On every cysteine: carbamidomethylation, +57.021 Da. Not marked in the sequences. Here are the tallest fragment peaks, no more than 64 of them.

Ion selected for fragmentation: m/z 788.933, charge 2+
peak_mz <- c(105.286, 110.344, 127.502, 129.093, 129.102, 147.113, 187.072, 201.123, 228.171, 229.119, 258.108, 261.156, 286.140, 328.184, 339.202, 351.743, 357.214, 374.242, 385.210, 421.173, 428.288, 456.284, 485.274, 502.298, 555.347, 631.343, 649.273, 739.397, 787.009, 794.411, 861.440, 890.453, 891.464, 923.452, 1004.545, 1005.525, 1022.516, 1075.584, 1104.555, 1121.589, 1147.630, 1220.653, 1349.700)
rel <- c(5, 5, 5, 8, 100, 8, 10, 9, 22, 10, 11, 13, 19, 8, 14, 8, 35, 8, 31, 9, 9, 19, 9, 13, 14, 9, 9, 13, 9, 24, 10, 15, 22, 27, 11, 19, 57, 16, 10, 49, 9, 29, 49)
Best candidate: VKEVVVEYEQLNK, 0.99
Molecular formula: C71H117N17O23
Calculated mass: 1575.8508 Da
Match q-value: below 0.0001
From protein: Heat shock protein HSP90 (HSP90, A0A125YVB7)
Organism: Toxoplasma gondii
Annotation: y1+ (147.113) | y2+ (261.156) | y3+ (374.242) | y4+ (502.298) | y5+ (631.343) | y6+ (794.411) | y7+ (923.452) | y8+ (1022.516) | y9+ (1121.589) | y10+ (1220.653) | y11+ (1349.700) | y12++ (739.397) | b2+ (228.171) | b3+ (357.214) | b4+ (456.284) | b5+ (555.347) | b9+ (1075.584) | y1-H2O+ (129.102) | y4-NH3+ (485.274) | y9-NH3+ (1104.555) | b3-H2O+ (339.202) | a4+ (428.288) | internal-EV-CO (201.123) | internal-EV (229.119) | internal-EQ (258.108) | internal-YEQ (421.173)

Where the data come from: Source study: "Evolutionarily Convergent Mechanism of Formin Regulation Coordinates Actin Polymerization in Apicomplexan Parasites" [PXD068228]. organism=Toxoplasma gondii ME49. Sample conditions: strain: ME49; extract: in-gel tryptic digest. The proteins had been digested by trypsin. MS used: Orbitrap Eclipse.